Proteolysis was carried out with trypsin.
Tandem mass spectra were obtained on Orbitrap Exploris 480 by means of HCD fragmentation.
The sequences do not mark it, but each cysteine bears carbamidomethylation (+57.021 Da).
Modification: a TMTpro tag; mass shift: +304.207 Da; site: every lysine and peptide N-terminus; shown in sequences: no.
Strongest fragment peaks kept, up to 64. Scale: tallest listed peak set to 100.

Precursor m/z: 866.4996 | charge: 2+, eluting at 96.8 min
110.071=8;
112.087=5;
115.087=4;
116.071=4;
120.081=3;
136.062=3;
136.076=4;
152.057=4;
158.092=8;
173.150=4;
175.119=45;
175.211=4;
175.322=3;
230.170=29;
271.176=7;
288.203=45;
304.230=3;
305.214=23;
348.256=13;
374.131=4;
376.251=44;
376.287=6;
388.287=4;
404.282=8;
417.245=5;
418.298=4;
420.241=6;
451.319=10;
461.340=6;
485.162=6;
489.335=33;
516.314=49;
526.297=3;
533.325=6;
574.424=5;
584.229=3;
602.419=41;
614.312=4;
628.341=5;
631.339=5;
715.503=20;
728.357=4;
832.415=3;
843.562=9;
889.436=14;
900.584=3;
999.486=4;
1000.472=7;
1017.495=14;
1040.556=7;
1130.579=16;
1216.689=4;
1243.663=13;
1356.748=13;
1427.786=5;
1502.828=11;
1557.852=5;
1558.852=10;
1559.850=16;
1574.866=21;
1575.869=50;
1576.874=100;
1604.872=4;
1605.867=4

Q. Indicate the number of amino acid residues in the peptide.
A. Its length is 13 residues.

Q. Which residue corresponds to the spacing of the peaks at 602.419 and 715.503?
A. Measured gap 113.084 versus residue mass 113.084: a match to leucine or isoleucine (L/I).

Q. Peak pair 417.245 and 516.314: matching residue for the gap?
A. Here the gap is 99.069, a match for valine (V) with its residue mass of 99.068.

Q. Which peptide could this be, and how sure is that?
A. ALLIQGSNDVEIR, 99%

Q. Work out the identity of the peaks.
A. 112.087 imm R-NH3, 158.092 y_1-NH3, 175.119 y_1, 271.176 y_2-NH3, 288.203 y_2, 305.214 tag ion, 348.256 a_1, 374.131 int GSND, 376.251 b_1, 417.245 y_3, 461.340 a_2, 489.335 b_2, 516.314 y_4, 574.424 a_3, 602.419 b_3, 614.312 y_5-NH3, 631.339 y_5, 715.503 b_4, 728.357 y_6-NH3, 832.415 y_7, 843.562 b_5, 889.436 y_8, 900.584 b_6, 999.486 y_9-H2O, 1000.472 y_9-NH3, 1017.495 y_9, 1130.579 y_10, 1216.689 b_9, 1243.663 y_11, 1356.748 y_12

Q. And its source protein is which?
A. Collagen alpha-1(II) chain (COL2A1, P02458), residues 1410 to 1422.